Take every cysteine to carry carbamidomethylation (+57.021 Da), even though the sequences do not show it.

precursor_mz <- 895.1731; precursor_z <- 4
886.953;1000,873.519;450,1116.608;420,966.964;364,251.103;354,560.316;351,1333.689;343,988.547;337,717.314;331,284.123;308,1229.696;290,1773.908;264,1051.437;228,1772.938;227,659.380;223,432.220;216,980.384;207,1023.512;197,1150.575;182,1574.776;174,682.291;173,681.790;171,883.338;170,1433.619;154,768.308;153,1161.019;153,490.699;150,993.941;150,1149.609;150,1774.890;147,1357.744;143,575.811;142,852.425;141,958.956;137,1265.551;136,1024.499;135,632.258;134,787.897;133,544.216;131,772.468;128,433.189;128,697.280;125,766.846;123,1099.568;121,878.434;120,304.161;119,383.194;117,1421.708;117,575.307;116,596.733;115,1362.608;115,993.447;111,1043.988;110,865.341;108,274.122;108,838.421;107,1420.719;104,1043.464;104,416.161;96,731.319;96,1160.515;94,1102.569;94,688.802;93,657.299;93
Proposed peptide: APDAGGCVHADPDLGVLCPTGCQLQDTLVKQER (99%)
Modified residues: only the fixed ones
Calculated monoisotopic mass: 3576.6759 Da
Intensity explained: 60%
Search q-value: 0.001
From protein: Fibrinogen beta chain (FGB, F6PH38)
Taxon: Equus caballus
Measured neutral mass: 3576.663 Da
Order taken from the database: A1-D3, A4-H9, A10-D11, P12-D13, G21-C22, E32-R33
Assignments:
  274.122 int(LC)
  284.123 b3
  304.161 y2
  383.194 int(PDLG)
  416.161 int(CPTG)
  432.220 y3
  433.189 b9²⁺
  544.216 int(PTGCQ)
  560.316 y4
  632.258 b13²⁺
  657.299 int(PTGCQL)
  659.380 y5
  688.802 b14²⁺
  717.314 b15²⁺
  766.846 b16²⁺
  772.468 y6
  787.897 y13²⁺
  838.421 y14²⁺
  873.519 y7
  878.434 y15-NH3²⁺
  886.953 y15²⁺
  966.964 y16²⁺
  988.547 y8
  993.447 b20-H2O²⁺
  993.941 b20-H2O²⁺ 13C
  1023.512 y17²⁺
  1051.437 b11
  1099.568 y9-NH3
  1116.608 y9
  1229.696 y10
  1357.744 y11
  1433.619 b15
  1574.776 y13

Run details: Species of origin: Equus caballus. Recorded for this sample: health: non-pregnant; time: day 14 post-ovulation. Digested with trypsin. The technique used to fragment the peptides was HCD.